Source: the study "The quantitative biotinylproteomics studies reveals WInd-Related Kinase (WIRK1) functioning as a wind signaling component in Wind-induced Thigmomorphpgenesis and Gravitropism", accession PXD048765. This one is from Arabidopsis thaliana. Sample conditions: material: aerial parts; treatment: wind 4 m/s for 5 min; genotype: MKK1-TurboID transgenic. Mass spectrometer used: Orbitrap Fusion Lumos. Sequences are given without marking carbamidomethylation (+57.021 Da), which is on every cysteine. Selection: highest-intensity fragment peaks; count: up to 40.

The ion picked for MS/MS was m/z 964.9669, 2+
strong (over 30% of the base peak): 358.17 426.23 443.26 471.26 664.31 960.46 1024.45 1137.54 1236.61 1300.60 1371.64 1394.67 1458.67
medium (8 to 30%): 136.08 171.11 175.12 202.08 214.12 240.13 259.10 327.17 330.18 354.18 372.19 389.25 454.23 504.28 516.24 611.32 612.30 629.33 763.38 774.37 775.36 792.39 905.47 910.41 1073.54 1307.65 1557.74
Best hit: IGSNVSAYINM[Oxidation]VCDTLR (firm)
Modifications: oxidation on M11; Theoretical neutral mass: 1927.9132 Da; Precursor error: +3.1 ppm; Intensity explained: 93%; Cleavages seen: 13 of 16; Source protein: Phragmoplastin DRP1C (DRP1C, Q8LF21); Residues the ladder does not order: I1-G2, S3-N4, T15-L16
Interpreted peaks:
136.08	immonium Y
171.11	b2
175.12	y1
202.08	internal SN
214.12	internal NV
240.13	b3-H2O
259.10	internal GSN
354.18	b4-H2O
358.17	internal GSNV
372.19	b4
389.25	y3
443.26	a5
454.23	b5-NH3
471.26	b5
504.28	y4
611.32	b7-H2O
612.30	b7-NH3
629.33	b7
664.31	y5
763.38	y6
774.37	b8-H2O
775.36	b8-NH3
792.39	b8
905.47	b9
910.41	y7
960.46	y8-CH4SO
1024.45	y8
1073.54	y9-CH4SO
1137.54	y9
1236.61	y10-CH4SO
1300.60	y10
1307.65	y11-CH4SO
1371.64	y11
1394.67	y12-CH4SO
1458.67	y12
1557.74	y13